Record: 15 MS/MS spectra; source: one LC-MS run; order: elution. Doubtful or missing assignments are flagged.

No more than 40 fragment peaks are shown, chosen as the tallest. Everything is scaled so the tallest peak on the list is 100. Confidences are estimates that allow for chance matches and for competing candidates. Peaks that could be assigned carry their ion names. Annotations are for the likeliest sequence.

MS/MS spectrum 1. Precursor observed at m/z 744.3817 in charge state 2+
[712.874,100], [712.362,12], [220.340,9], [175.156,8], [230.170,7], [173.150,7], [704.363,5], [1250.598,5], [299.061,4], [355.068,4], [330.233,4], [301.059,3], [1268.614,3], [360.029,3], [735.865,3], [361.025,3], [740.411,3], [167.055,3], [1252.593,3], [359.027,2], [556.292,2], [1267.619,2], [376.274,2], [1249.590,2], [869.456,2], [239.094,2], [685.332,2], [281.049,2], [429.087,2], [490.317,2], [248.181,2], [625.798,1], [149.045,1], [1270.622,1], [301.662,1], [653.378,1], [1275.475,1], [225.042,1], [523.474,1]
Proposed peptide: no reliable match

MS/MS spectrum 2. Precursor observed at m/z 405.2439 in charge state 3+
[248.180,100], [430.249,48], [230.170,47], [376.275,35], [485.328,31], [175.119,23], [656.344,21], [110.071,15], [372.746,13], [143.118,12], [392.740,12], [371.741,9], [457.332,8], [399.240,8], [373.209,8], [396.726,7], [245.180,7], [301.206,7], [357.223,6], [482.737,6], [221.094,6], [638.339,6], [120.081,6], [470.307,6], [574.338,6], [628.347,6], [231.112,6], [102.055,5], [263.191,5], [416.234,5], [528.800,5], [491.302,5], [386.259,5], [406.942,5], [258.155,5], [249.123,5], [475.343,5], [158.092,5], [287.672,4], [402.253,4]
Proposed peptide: no peptide assigned

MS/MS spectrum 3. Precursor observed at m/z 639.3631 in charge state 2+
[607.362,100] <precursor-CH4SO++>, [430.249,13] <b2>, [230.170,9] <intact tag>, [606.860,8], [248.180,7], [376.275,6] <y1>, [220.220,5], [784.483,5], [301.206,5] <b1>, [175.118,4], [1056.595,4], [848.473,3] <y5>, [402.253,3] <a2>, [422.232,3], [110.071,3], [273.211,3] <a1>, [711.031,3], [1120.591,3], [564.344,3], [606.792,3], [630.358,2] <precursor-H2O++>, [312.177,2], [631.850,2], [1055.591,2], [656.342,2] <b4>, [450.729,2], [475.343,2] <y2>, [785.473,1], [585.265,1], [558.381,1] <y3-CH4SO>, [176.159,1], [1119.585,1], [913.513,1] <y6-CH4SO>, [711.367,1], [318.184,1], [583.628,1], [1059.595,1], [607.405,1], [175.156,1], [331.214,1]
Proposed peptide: [+229.1629]-AEPEM[+15.9949]VK[+229.1629] [80%]

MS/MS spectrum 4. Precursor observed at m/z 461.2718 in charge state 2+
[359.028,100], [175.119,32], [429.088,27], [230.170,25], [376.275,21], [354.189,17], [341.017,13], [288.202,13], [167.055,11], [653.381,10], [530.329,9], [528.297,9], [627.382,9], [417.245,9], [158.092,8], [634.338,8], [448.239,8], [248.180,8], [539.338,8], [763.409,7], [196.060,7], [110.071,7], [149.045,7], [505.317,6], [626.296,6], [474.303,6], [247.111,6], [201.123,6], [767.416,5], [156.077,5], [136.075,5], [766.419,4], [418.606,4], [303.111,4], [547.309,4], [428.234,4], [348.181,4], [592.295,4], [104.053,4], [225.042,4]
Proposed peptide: unassigned

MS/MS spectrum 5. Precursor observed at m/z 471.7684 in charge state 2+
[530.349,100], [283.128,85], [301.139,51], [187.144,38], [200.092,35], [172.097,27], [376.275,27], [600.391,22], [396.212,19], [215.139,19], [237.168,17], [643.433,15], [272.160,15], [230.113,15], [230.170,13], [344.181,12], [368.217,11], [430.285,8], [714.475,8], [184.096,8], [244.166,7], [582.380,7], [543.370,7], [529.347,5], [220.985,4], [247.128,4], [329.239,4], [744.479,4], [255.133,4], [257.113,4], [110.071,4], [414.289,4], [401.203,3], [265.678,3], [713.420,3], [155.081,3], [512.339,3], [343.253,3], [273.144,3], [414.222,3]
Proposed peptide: unknown

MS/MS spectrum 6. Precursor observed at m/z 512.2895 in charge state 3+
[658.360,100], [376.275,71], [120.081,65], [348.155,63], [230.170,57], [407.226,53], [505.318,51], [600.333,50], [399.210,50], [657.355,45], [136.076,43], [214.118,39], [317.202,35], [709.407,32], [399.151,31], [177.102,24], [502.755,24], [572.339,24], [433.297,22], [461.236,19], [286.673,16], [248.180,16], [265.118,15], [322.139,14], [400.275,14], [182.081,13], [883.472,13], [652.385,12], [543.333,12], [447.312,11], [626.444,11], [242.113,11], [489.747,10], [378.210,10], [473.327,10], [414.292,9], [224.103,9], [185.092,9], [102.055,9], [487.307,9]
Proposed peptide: no confident match

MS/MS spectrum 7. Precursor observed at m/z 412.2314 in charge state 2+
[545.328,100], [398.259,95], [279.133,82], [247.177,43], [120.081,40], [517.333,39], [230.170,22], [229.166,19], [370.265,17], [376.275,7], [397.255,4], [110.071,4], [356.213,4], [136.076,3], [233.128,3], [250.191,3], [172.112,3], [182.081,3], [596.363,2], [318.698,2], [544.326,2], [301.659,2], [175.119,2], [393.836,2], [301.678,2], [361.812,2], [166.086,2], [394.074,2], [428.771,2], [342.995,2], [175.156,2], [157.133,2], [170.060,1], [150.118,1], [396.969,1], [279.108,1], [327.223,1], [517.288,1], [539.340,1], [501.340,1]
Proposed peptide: no reliable match

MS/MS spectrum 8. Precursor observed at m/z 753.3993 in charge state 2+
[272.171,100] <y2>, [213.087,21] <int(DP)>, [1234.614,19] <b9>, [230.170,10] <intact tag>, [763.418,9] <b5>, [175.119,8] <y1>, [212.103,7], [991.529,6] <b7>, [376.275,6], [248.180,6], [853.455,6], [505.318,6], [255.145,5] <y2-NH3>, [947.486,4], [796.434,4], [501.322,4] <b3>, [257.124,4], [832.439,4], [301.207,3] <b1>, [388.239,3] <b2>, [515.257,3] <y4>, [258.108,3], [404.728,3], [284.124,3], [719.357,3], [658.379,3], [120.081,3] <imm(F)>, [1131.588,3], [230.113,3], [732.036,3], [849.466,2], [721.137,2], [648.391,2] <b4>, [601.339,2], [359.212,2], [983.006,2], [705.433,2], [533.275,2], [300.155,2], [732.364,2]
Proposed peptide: [+229.1629]-ASIFDLDQDPR [85%]
PTMs: a TMT 6/10/11-plex tag on the N-terminus
Stretches of unproven order: L6-D7, Q8-D9

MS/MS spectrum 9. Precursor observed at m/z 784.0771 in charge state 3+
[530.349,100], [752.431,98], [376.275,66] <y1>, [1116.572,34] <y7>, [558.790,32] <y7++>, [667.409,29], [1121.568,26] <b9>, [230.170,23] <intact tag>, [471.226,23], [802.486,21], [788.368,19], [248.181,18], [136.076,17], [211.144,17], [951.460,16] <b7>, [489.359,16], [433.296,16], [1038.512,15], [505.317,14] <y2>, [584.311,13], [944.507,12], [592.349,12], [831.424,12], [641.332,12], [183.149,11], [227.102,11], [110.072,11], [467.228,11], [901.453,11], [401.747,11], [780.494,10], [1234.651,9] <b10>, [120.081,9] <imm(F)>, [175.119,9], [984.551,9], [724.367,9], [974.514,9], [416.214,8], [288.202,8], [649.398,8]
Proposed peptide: [+229.1629]-FDVSDTGIGIPEEQQEK[+229.1629] [85%]
PTMs: a TMT 6/10/11-plex tag on the N-terminus and a TMT 6/10/11-plex tag on K17
Stretches of unproven order: F1-G7, I8-G9, P11-Q15

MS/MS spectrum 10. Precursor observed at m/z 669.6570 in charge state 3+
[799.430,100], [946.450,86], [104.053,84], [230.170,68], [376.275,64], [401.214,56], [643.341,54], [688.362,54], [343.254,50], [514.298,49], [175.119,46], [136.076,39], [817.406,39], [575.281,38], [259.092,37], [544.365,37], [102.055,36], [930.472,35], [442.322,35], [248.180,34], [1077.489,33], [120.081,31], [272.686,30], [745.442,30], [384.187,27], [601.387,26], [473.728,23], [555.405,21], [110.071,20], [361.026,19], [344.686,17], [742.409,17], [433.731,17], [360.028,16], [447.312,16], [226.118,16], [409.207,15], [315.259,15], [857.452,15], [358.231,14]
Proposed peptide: no reliable match

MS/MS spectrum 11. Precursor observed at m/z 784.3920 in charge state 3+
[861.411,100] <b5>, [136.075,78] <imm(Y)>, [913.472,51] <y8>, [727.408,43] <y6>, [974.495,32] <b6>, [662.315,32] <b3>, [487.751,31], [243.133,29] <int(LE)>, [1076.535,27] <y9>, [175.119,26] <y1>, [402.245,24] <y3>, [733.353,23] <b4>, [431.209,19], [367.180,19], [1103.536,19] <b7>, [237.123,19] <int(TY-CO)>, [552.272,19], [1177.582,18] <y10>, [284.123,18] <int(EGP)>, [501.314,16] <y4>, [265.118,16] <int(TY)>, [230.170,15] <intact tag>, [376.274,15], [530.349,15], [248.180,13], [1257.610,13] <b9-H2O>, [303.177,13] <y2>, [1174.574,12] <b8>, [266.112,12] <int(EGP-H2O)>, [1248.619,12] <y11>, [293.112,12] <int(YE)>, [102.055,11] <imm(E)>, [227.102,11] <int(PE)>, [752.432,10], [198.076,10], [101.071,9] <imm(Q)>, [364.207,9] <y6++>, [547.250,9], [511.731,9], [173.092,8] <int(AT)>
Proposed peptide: [+229.1629]-WMDAQLEATYEGPEVVQR [99%]
PTMs: a TMT 6/10/11-plex tag on the N-terminus
Stretches of unproven order: W1-D3, E11-G12, P13-E14

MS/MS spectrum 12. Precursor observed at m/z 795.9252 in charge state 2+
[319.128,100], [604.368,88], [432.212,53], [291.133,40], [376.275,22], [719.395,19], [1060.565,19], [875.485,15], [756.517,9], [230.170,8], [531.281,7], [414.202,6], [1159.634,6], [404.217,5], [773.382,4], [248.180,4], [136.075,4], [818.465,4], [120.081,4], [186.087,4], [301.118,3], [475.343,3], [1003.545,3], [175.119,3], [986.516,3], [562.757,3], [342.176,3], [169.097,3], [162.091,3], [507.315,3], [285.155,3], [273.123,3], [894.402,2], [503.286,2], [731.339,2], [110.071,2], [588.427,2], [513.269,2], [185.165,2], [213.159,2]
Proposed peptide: unidentified

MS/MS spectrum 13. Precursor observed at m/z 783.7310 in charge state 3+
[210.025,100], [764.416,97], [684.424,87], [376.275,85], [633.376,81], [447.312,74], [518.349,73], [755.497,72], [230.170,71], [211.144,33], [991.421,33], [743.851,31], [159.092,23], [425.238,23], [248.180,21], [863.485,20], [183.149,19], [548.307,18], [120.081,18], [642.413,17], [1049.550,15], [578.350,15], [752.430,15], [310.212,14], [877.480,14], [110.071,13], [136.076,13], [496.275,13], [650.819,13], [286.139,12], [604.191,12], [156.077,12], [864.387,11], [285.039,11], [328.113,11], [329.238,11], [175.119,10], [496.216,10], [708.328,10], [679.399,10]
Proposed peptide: no reliable match

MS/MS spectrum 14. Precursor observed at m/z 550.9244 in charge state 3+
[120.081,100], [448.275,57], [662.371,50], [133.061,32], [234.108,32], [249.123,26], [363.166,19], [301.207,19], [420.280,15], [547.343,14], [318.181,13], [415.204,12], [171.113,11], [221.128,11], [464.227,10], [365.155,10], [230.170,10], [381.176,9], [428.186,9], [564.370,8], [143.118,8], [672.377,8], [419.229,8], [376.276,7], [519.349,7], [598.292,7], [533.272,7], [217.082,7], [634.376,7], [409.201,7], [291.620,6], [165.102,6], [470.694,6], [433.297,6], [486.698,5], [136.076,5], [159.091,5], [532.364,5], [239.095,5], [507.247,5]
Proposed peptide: no reliable match

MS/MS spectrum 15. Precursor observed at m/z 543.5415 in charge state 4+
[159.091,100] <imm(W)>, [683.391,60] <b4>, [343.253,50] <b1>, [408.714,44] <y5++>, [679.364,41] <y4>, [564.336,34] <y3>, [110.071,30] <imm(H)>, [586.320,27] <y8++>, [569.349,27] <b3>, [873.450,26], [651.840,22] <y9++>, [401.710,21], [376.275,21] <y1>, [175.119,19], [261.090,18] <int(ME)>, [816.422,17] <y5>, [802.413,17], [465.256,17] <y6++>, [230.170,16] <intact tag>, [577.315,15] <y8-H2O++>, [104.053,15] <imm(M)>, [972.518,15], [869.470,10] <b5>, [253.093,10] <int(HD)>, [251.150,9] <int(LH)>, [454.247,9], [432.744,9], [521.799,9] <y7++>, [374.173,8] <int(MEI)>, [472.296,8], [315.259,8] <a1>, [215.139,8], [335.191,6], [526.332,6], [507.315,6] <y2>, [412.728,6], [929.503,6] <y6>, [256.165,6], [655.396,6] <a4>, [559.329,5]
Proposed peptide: [+229.1629]-LPENWMEILHDGMK[+229.1629] [99%]
PTMs: a TMT 6/10/11-plex tag on the N-terminus and a TMT 6/10/11-plex tag on K14
Stretches of unproven order: P2-E3

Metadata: Sampled organism(s): Oceanidesulfovibrio marinus. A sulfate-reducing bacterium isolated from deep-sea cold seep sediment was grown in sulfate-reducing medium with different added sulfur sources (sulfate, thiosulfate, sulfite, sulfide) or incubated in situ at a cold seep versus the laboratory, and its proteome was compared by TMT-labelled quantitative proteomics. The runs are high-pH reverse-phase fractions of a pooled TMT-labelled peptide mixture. The sample was digested using trypsin. Acquired on Q Exactive Plus with HCD.